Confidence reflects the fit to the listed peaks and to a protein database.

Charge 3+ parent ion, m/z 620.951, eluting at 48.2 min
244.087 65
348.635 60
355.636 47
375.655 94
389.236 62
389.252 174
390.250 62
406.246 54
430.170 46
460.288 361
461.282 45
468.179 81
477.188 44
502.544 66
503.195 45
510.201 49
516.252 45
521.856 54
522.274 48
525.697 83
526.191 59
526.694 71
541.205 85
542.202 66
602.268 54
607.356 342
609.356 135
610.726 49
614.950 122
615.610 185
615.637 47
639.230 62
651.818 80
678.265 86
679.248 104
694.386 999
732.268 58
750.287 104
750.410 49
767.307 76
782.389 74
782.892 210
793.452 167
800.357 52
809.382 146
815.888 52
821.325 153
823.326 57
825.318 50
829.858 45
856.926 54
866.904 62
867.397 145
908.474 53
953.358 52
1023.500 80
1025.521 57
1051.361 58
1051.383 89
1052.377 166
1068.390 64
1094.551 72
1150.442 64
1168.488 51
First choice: QDWEHAAN[Deamidated]DVSFATIR
Match confidence: 0.99
PTMs: deamidation on N8; Theoretical neutral mass: 1859.8438 Da; Explained intensity: 62%; Backbone bonds with an ion: 13 of 15; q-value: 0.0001; Species: Homo sapiens; Order not shown by the fragments: T14-R16
Fragment matches: [(389.25, "y3"), (460.29, "y4"), (607.36, "y5"), (694.39, "y6"), (793.45, "y7"), (908.47, "y8"), (1023.50, "y9"), (1094.55, "y10"), (651.82, "y12++"), (809.38, "y14++"), (866.90, "y15++"), (244.09, "b2"), (430.17, "b3"), (348.64, "b5++"), (767.31, "b6"), (953.36, "b8"), (477.19, "b8++"), (1068.39, "b9"), (541.21, "b4-H2O"), (678.27, "b5-H2O"), (679.25, "b5-NH3"), (750.29, "b6-NH3"), (821.33, "b7-NH3"), (468.18, "b8-H2O++"), (1051.38, "b9-NH3"), (525.70, "b9-H2O++"), (526.19, "b9-NH3++"), (1150.44, "b10-NH3"), (614.95, "precursor-H2O+++"), (526.69, "b9-NH3++ M+1")]

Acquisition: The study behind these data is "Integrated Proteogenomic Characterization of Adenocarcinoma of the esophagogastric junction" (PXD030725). Sampled organism(s): Homo sapiens. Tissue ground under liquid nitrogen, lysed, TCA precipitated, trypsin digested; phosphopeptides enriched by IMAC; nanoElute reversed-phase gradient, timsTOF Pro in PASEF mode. The proteins had been digested by trypsin.